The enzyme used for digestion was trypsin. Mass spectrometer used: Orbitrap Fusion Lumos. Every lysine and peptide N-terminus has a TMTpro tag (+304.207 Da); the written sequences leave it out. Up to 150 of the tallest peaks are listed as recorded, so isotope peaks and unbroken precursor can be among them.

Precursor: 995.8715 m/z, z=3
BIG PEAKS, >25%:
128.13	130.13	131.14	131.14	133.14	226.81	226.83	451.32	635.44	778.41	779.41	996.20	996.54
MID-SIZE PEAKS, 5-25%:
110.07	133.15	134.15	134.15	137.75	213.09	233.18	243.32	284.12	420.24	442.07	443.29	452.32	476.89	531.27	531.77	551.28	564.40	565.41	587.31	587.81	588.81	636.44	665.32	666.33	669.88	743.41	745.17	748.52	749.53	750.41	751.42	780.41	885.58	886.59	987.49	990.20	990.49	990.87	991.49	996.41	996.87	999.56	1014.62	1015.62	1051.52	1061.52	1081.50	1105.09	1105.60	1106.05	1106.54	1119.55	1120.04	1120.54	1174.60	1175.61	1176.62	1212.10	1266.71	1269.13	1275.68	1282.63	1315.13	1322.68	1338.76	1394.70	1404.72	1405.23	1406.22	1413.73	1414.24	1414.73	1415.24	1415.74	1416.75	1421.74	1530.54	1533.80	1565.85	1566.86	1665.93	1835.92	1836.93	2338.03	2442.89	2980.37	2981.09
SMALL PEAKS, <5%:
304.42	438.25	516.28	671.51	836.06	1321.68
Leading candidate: DMGGLPDALFVIDADHEHIAIK (99%)
Chemical formula: C122[13C]14H215N29[15N]4O39S
Calculated mass: 2984.5927 Da
Bonds covered: 16 of 21
Order not shown by the fragments: P6-D7, I12-A14, D15-H16
Peak annotations: immonium H at 110.07 | reporter at 128.13 | reporter at 130.13 | reporter at 131.14 | reporter at 131.14 | reporter at 133.14 | reporter at 133.15 | reporter at 134.15 | reporter at 134.15 | int(PD) at 213.09 | int(PDA) at 284.12 | b1+ at 420.24 | y5++ at 443.29 | y1+ at 451.32 | y1+ 13C at 452.32 | b2+ at 551.28 | y2+ at 564.40 | y2+ 13C at 565.41 | y3+ at 635.44 | y3+ 13C at 636.44 | b4+ at 665.32 | b4+ 13C at 666.33 | y4+ at 748.52 | y4+ 13C at 749.53 | a5+ at 750.41 | a5+ 13C at 751.42 | b5+ at 778.41 | b5+ 13C at 779.41 | b5+ 13C2 at 780.41 | y5+ at 885.58 | y5+ 13C at 886.59 | precursor-NH3+++ at 990.20 | b7+ at 990.49 | b7+ 13C at 991.49 | y6+ at 1014.62 | y6+ 13C at 1015.62 | b8+ at 1061.52 | b18++ at 1119.55 | b9+ at 1174.60 | b9+ 13C at 1175.61 | b9+ 13C2 at 1176.62 | y8+ at 1266.71 | b10+ at 1321.68 | y11+ at 1565.85 | y11+ 13C at 1566.86